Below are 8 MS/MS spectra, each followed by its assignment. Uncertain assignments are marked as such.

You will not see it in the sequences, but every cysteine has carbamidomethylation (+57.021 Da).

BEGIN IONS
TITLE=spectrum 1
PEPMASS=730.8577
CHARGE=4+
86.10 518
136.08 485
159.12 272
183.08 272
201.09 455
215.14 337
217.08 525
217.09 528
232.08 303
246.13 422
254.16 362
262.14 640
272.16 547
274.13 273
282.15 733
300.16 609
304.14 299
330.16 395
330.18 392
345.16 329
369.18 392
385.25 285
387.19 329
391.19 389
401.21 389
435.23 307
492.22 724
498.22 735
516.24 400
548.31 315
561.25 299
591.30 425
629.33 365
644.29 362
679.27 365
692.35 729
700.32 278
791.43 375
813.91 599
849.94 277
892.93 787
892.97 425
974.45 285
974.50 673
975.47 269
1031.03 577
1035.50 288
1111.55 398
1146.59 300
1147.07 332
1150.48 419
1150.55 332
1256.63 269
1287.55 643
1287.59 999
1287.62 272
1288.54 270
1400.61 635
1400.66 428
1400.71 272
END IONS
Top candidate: [+42.0106]-ASVSELACIYSALILHDDEVTVTEDK
Certainty: 0.99
Intensity explained: 56%; Cleavages seen: 18 of 25; Neutral mass: 2919.402 Da; Order not shown by the fragments: A1-S2, A7-C8, S11-A12, H16-D17, D18-E19, D25-K26
Fragment ions:
y2	262.14
y3	391.19
y4	492.22
y5	591.30
y6	692.35
y7	791.43
y9	1035.50
y11	1287.55
y11^2	644.29
y12	1400.66
y14^2	813.91
y16^2	892.97
y17^2	974.50
y18^2	1031.03
b2	201.09
b3	300.16
b4	387.19
b5	516.24
b6	629.33
b2-H2O	183.08
b3-H2O	282.15
b4-H2O	369.18
b5-H2O	498.22
b23-H2O^2	1256.63
a3	272.16
internal LAC	345.16
internal SALI	385.25
internal SELA	401.21
imm. L/I	86.10
imm. Y	136.08

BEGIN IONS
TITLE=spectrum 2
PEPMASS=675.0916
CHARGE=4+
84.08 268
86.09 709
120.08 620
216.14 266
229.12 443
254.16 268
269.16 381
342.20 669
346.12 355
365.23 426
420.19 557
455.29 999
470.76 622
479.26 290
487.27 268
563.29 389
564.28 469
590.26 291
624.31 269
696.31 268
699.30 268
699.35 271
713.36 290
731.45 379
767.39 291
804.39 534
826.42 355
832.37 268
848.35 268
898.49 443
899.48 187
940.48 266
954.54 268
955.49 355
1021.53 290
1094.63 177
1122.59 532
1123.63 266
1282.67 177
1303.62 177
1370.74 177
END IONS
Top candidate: IDILINCAAGNFLCPAGALSFNAFK
Certainty: 0.90
Intensity explained: 41%; Cleavages seen: 7 of 24; Neutral mass: 2696.337 Da; Order not shown by the fragments: I1-D2, I5-C14, P15-L19, S20-F21, A23-K25
Fragment ions:
y3	365.23
y4	479.26
y6	713.36
y11	1122.59
b2	229.12
b3	342.20
b4	455.29
internal NCA	346.12
internal SFNA	420.19
imm. K-NH3	84.08
imm. L/I	86.09
imm. F	120.08

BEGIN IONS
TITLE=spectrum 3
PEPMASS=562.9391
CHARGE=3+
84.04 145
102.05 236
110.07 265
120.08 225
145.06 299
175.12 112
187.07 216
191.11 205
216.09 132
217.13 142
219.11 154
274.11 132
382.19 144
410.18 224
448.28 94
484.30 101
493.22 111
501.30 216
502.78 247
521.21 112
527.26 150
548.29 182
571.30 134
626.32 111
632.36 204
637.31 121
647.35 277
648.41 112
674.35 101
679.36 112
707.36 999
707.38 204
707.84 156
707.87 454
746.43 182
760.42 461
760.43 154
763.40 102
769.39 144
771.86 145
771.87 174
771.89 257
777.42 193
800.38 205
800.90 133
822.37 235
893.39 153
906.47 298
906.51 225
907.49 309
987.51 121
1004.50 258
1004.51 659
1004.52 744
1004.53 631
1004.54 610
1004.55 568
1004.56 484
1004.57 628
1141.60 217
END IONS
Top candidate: SGEGSQHPFGAMNIVR
Certainty: 0.99
Intensity explained: 33%; Cleavages seen: 8 of 15; Neutral mass: 1685.795 Da; Order not shown by the fragments: G4-Q6, G10-A11, M12-R16
Fragment ions:
y5	632.36
y7	760.42
y8	907.49
y9	1004.53
y9^2	502.78
y10	1141.60
y10^2	571.30
y13^2	707.36
y14^2	771.87
y15^2	800.38
b2	145.06
b3	274.11
y9-NH3	987.51
internal HPF	382.19
imm. E	102.05
imm. H	110.07
imm. F	120.08

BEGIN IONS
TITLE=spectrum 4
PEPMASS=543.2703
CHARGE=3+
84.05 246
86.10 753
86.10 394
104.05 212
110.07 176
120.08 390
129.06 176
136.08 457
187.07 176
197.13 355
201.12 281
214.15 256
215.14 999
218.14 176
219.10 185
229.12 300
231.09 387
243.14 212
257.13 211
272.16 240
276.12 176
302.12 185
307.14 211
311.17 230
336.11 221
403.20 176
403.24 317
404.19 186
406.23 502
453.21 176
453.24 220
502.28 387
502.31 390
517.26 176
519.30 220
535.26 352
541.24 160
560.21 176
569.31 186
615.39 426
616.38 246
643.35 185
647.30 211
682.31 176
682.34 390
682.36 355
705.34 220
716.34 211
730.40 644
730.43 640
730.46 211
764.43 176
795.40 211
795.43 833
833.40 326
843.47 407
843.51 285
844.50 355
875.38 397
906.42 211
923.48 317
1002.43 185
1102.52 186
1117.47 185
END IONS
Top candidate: FAGQMGIQLFETSAK
Certainty: 0.90
Intensity explained: 25%; Cleavages seen: 5 of 14; Neutral mass: 1626.789 Da; Order not shown by the fragments: F1-Q4, M5-I7, F10-E11, T12-K15
Fragment ions:
y4	406.23
y6	682.34
y7	795.43
y8	923.48
b4	404.19
b7	705.34
b8	833.40
y2-NH3	201.12
y5-H2O	517.26
y8-H2O^2	453.24
imm. L/I	86.10
imm. M	104.05
imm. F	120.08

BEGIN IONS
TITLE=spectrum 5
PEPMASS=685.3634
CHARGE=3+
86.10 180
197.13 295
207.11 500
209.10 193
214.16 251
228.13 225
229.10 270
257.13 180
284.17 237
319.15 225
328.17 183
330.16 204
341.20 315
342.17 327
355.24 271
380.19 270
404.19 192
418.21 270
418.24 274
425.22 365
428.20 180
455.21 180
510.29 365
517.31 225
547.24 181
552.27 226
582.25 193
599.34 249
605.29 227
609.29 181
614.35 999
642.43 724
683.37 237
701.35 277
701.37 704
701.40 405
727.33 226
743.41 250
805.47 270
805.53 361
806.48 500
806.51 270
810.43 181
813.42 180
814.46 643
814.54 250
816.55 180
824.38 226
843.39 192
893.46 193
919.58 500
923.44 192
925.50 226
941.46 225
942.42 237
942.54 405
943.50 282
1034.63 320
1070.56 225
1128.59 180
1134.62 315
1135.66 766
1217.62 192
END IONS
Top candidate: EGLPVNNIFQQISPVVGDK
Certainty: 0.90
Intensity explained: 24%; Cleavages seen: 8 of 18; Neutral mass: 2053.068 Da; Order not shown by the fragments: E1-I8, G17-K19
Fragment ions:
y3	319.15
y5	517.31
y6	614.35
y7	701.37
y8	814.46
y9	942.54
y10	1070.56
y11	1217.62
y7-H2O	683.37
y9-NH3	925.50
internal FQQ	404.19
imm. L/I	86.10

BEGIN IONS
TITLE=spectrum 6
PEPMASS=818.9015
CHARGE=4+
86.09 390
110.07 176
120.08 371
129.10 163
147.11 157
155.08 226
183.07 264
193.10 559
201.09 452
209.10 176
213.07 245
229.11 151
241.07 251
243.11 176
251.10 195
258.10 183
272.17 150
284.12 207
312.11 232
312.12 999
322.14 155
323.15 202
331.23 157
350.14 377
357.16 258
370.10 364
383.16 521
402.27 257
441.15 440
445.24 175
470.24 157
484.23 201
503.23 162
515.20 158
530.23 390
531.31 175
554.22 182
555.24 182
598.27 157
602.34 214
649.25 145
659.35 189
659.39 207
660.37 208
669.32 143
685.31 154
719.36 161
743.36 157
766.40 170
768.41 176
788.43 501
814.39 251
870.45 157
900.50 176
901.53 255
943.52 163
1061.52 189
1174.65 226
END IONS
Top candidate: [-17.0265]-QAEAFLNNQEYVLAHTEMPTTLEGAEAAIK
Certainty: 0.90
Intensity explained: 32%; Cleavages seen: 8 of 29; Neutral mass: 3271.577 Da; Order not shown by the fragments: Q1-E3, A4-F5, L6-L22, E23-G24, A28-I29
Fragment ions:
y1	147.11
y3	331.23
y4	402.27
y5	531.31
y6	602.34
y8	788.43
b3	312.12
b5	530.23
y1-H2O	129.10
a3	284.12
parent-H2O^4	814.39
internal LNNQ	470.24
imm. L/I	86.09
imm. H	110.07
imm. F	120.08

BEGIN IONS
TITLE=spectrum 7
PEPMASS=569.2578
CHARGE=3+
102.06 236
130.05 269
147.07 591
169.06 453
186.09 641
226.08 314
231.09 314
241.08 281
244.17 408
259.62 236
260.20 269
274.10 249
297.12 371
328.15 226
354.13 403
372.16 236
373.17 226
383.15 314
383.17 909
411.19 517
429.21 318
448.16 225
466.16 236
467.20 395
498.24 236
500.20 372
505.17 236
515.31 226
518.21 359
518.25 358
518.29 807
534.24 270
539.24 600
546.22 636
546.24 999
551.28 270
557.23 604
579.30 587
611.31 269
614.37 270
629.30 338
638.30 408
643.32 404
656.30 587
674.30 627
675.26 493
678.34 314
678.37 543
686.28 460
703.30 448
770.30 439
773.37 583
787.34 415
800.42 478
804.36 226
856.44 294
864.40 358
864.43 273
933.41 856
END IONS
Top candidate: GQGSVSASVTEGQQNEQ
Certainty: 0.90
Intensity explained: 31%; Cleavages seen: 7 of 16; Neutral mass: 1704.752 Da; Order not shown by the fragments: G1-Q2, G3-V5, S6-S8, T10-E11, G12-Q13, Q14-E16
Fragment ions:
y1	147.07
y4	518.21
y6	703.30
y8	933.41
b2	186.09
b5	429.21
b8	674.30
b9	773.37
y1-NH3	130.05
y3-H2O	372.16
y4-H2O	500.20
y6-NH3	686.28
b2-NH3	169.06
b3-NH3	226.08
b5-H2O	411.19
b8-H2O	656.30

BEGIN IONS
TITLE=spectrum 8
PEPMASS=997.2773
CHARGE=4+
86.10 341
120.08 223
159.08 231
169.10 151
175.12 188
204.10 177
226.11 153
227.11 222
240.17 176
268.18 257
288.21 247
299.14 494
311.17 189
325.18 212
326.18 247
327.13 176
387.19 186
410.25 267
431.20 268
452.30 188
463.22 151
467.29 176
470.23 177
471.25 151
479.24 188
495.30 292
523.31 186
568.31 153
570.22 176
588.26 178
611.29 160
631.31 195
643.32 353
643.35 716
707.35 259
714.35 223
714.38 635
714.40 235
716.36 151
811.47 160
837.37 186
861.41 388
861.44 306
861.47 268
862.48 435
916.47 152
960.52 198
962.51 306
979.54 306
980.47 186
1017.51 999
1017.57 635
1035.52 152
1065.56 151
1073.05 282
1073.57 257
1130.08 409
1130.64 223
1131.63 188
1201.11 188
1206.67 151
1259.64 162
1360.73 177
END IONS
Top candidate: IAAPGIGVWNPAFDVTPHDLITGGIITELGVFAPEELR
Certainty: 0.60
Neutral mass: 3985.080 Da
Fragment ions:
y1	175.12
y2	288.21
y5	643.35
y6	714.38
y7	861.44
y8	960.52
y10	1130.64
y11	1259.64
y12	1360.73
b5	410.25
b10	979.54
y21-H2O^2	1131.63
b10-NH3	962.51
internal FDVT	463.22
imm. F	120.08

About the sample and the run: In terms of species, the sample is from Homo sapiens. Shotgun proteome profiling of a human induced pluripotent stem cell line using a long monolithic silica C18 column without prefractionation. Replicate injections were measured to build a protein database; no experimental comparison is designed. Digestion protease: trypsin. The instrument in this experiment was TripleTOF 5600.